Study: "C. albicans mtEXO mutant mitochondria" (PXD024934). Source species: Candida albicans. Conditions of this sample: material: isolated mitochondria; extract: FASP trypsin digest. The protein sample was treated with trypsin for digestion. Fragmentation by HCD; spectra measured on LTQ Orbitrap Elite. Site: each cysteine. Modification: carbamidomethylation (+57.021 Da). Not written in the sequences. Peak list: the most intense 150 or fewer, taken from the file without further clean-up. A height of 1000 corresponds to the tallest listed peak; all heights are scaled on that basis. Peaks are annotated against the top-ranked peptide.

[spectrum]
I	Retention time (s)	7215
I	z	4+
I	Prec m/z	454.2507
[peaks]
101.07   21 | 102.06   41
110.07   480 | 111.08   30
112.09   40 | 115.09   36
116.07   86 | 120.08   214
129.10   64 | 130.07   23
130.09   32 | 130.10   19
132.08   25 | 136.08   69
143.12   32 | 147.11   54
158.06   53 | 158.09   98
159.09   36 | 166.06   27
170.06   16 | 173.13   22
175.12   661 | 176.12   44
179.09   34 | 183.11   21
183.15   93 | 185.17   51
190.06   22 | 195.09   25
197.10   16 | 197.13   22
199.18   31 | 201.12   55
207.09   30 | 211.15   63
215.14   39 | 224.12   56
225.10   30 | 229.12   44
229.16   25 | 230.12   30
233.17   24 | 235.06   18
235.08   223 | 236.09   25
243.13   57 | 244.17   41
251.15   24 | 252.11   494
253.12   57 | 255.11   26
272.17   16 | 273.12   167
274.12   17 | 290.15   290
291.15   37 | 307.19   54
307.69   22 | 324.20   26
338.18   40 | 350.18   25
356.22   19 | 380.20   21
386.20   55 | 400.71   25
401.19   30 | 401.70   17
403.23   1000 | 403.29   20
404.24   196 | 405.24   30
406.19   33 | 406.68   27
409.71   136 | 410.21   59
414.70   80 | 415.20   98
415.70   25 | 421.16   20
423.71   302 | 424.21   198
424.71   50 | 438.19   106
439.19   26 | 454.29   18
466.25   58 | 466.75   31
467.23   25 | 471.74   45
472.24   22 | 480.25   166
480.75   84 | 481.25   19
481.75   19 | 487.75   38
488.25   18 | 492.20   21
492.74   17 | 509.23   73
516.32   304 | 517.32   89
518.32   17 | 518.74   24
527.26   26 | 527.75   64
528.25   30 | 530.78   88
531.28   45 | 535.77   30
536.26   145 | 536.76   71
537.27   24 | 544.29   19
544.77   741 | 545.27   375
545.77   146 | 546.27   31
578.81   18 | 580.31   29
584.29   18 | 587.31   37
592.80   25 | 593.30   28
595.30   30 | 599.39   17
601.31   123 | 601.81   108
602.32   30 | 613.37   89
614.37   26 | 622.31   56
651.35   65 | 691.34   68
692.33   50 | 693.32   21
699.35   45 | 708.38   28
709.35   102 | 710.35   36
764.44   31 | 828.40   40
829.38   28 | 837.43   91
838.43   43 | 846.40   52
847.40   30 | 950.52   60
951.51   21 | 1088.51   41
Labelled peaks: 175.12 y1 +R, 290.15 y2 +D, 403.23 y3 +L, 516.32 y4 +L, 613.37 y5 +P, 307.19 y5²⁺, 252.11 b2 +NH, 438.19 b3 +W, 509.23 b4 +A, 622.31 b5 +L, 709.35 b6 +S, 846.40 b7 +H, 423.71 b7²⁺, 480.25 b8²⁺ +L, 544.77 b9²⁺ +E, 601.31 b10²⁺ +L, 158.09 y1-NH3, 273.12 y2-NH3, 386.20 y3-NH3, 235.08 b2-NH3, 421.16 b3-NH3, 492.20 b4-NH3, 691.34 b6-H2O, 828.40 b7-H2O, 829.38 b7-NH3, 414.70 b7-H2O²⁺, 415.20 b7-NH3²⁺, 471.74 b8-NH3²⁺, 535.77 b9-H2O²⁺, 536.26 b9-NH3²⁺, 592.80 b10-NH3²⁺, 224.12 a2, 173.13 internal-LS-CO, 183.11 internal-LS-H2O, 183.15 internal-LP-CO, 197.10 internal-SH-CO, 201.12 internal-LS, 207.09 internal-SH-H2O, 211.15 internal-LP, 215.14 internal-LE-CO, 225.10 internal-SH, 229.12 internal-LD, 243.13 internal-LE, 251.15 internal-HL, 338.18 internal-LSH, 356.22 internal-LEL, 380.20 internal-HLE, 467.23 internal-SHLE, 102.06 imm(E), 110.07 imm(H), 112.09 imm(R-NH3), 159.09 imm(W), 111.08 imm(H)+i, 176.12 y1+i, 236.09 b2-NH3+i, 253.12 b2+i, 274.12 y2-NH3+i, 291.15 y2+i, 307.69 y5²⁺+i, 404.24 y3+i, 405.24 y3+2i, 415.70 b7-NH3²⁺+i, 424.21 b7²⁺+i, 424.71 b7²⁺+2i, 439.19 b3+i, 472.24 b8-NH3²⁺+i, 480.75 b8²⁺+i, 481.25 b8²⁺+2i, 481.75 b8²⁺+3i, 517.32 y4+i, 536.76 b9-NH3²⁺+i, 537.27 b9-NH3²⁺+2i, 545.27 b9²⁺+i, 545.77 b9²⁺+2i, 546.27 b9²⁺+3i, 593.30 b10-NH3²⁺+i, 601.81 b10²⁺+i, 602.32 b10²⁺+2i, 614.37 y5+i, 710.35 b6+i, 847.40 b7+i
Suggested sequence: NHWALSHLELPLLDR
Estimated confidence: 0.99
Chemical formula: C83H128N24O22 | Theoretical neutral mass: 1812.9635 Da | Mass error: +5.6 ppm | Share of listed intensity explained: 77% | Cleavages seen: 13 of 14 | Protein's organism: Candida albicans | Measured neutral mass: 1812.974 Da